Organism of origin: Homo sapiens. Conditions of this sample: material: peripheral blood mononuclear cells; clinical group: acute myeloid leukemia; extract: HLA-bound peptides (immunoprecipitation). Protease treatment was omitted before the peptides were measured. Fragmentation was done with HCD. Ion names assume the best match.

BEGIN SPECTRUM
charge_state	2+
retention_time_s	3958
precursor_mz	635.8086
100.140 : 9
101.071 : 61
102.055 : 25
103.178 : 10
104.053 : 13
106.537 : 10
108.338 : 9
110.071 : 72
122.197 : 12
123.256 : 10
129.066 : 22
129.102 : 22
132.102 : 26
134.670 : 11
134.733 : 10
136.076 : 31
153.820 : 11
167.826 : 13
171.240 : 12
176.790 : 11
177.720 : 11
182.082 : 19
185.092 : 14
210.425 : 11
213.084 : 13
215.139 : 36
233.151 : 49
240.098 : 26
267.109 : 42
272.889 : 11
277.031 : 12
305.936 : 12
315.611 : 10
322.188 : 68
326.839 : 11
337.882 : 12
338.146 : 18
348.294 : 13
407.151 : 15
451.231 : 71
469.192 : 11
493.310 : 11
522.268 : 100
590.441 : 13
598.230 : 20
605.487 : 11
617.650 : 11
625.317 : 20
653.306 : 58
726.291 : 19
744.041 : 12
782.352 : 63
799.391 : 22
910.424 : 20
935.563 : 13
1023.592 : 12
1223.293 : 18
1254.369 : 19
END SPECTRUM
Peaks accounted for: 132.102 [y1 +I], 233.151 [y2 +T], 322.188 [b3 +AIH], 451.231 [b4 +E], 522.268 [b5 +A], 653.306 [b6 +M], 782.352 [b7 +E], 215.139 [y2-18], 625.317 [a6], 267.109 [internal-HE], 338.146 [internal-HEA], 101.071 [Q immonium], 102.055 [E immonium], 104.053 [M immonium], 110.071 [H immonium]
Suggested sequence: AIHEAMEQQTI
Certainty: 99%
PTMs: none; Molecular formula: C53H87N15O19S; Calculated monoisotopic mass: 1269.6023 Da; Explained intensity: 54%; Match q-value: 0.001; Neutral mass: 1269.603 Da; Order not fixed by the main ion series: A1-H3